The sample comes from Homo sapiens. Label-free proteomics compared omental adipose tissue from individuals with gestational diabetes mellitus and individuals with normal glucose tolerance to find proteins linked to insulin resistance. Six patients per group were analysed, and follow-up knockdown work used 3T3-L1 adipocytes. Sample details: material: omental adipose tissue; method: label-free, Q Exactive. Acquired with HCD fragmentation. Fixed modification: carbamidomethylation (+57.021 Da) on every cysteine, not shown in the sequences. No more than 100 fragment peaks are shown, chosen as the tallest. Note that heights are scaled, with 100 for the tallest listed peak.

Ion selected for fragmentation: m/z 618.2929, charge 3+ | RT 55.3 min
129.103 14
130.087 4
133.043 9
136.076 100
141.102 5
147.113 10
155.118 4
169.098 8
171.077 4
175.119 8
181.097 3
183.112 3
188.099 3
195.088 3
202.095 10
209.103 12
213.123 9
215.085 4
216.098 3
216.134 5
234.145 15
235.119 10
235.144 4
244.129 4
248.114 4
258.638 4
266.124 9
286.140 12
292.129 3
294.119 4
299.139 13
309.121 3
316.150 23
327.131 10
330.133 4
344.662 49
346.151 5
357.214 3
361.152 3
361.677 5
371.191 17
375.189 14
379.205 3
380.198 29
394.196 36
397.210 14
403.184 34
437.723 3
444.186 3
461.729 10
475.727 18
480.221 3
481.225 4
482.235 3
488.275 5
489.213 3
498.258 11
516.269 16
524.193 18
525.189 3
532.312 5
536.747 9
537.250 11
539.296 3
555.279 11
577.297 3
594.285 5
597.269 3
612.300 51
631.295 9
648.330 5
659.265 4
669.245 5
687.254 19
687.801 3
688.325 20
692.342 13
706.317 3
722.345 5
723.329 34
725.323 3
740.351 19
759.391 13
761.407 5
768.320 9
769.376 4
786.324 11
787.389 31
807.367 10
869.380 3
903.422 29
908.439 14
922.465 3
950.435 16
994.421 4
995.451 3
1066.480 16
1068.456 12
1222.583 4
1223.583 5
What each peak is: 147.11 is y1, 234.15 is y2, 397.21 is y3, 498.26 is y4, 555.28 is y5, 612.30 is y6, 740.35 is y7, 903.42 is y8, 1066.48 is y9, 1222.58 is y11, 209.10 is b2, 266.12 is b3, 403.18 is b4, 202.10 is b4²⁺, 516.27 is b5, 258.64 is b5²⁺, 631.30 is b6, 316.15 is b6²⁺, 688.33 is b7, 344.66 is b7²⁺, 787.39 is b8, 394.20 is b8²⁺, 950.44 is b9, 475.73 is b9²⁺, 129.10 is y1-H2O, 130.09 is y1-NH3, 216.13 is y2-H2O, 481.23 is y4-NH3, 594.29 is y6-H2O, 722.35 is y7-H2O, 723.33 is y7-NH3, 361.68 is y7-H2O²⁺, 248.11 is b3-H2O, 769.38 is b8-H2O, 375.19 is a4, 488.28 is a5, 759.39 is a8, 195.09 is internal GH, 216.10 is internal GGT, 286.14 is internal LN(+0.98)G, 292.13 is internal YQ, 299.14 is internal YY-CO, 327.13 is internal YY, 136.08 is Imm-Y, 1223.58 is y11 M+1
Interpretation: HAGHLN(+0.98)GVYYQGGTYSK - 99%
Elemental formula: C83H117N23O26 | Calculated mass: 1851.8540 Da | Bonds covered: 15 of 16 | From protein: Fibrinogen gamma chain (FGG, P02679) | Organism: Homo sapiens | Order not fixed by the main ion series: H1-A2